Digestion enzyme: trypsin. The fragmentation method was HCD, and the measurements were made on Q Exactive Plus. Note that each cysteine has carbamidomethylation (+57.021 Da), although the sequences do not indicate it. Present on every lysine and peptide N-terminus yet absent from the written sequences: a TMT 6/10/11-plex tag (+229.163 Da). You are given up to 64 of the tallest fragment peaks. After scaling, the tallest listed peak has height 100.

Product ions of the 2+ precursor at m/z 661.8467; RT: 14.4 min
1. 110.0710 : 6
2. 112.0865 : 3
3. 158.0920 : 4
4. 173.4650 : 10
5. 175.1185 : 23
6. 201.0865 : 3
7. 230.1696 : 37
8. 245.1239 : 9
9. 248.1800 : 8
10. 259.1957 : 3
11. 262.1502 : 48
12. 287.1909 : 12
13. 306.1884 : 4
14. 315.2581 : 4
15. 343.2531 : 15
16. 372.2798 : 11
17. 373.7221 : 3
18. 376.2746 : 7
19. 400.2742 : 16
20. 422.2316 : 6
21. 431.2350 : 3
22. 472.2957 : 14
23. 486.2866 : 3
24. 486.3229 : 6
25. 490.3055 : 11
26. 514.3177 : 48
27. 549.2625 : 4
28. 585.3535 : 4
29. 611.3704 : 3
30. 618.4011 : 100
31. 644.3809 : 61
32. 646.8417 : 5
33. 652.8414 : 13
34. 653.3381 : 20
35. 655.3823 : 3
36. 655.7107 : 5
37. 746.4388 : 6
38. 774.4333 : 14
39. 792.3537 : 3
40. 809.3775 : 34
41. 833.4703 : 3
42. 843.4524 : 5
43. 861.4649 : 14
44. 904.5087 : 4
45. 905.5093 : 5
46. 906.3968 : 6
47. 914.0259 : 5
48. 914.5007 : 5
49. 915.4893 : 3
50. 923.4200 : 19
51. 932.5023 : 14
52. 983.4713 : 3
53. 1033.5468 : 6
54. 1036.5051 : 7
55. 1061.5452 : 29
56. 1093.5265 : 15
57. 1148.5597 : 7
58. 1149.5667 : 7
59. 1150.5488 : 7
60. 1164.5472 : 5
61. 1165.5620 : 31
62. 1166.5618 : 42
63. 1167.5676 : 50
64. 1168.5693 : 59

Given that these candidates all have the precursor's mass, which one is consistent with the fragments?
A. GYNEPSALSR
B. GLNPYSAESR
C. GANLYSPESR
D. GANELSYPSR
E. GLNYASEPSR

The answer is B. The b and y ion matches total 6 for A, 14 for B, 8 for C, 6 for D and 10 for E.

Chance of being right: 99%
Peak identities: 175.1185 [y_1], 262.1502 [y_2], 549.2625 [y_5], 809.3775 [y_7], 923.4200 [y_8], 1036.5051 [y_9], 287.1909 [b_1], 400.2742 [b_2], 514.3177 [b_3], 611.3704 [b_4], 774.4333 [b_5], 861.4649 [b_6], 932.5023 [b_7], 1061.5452 [b_8], 158.0920 [y_1-NH3], 245.1239 [y_2-NH3], 792.3537 [y_7-NH3], 906.3968 [y_8-NH3], 843.4524 [b_6-H2O], 259.1957 [a_1], 372.2798 [a_2], 486.3229 [a_3], 746.4388 [a_5], 833.4703 [a_6], 904.5087 [a_7], 1033.5468 [a_8], 652.8414 [precursor-H2O(2+)], 653.3381 [precursor-NH3(2+)], 201.0865 [int. AE], 112.0865 [R-NH3 immonium], 230.1696 [intact tag], 905.5093 [a_7+i]